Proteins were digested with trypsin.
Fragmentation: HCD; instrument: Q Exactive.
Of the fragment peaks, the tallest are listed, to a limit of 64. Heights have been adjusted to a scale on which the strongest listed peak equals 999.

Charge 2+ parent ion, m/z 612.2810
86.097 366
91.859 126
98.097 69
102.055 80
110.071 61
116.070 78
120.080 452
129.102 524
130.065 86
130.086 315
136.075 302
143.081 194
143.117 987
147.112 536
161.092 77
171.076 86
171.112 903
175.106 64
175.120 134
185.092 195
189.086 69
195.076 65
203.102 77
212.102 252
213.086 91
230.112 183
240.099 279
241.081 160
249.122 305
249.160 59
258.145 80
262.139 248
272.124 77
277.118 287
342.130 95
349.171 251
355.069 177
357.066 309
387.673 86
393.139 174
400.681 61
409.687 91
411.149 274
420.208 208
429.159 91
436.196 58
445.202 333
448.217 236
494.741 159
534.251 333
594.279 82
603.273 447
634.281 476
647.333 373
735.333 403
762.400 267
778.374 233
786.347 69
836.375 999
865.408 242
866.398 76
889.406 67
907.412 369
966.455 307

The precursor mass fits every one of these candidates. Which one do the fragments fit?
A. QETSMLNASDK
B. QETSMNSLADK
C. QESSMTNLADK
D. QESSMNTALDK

Chosen: A (QETSMLNASDK).

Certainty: very strong
Fragment annotation: 86.097 = L/I immonium, 102.055 = E immonium, 129.102 = y1-18, 130.086 = y1-17, 147.112 = y1, 230.112 = a2, 240.099 = b2-18, 241.081 = b2-17, 262.139 = y2, 342.130 = b3-17, 349.171 = y3, 420.208 = y4, 429.159 = b4-17, 534.251 = y5, 603.273 = parent-18^2+, 647.333 = y6, 778.374 = y7, 786.347 = b7-18, 865.408 = y8, 966.455 = y9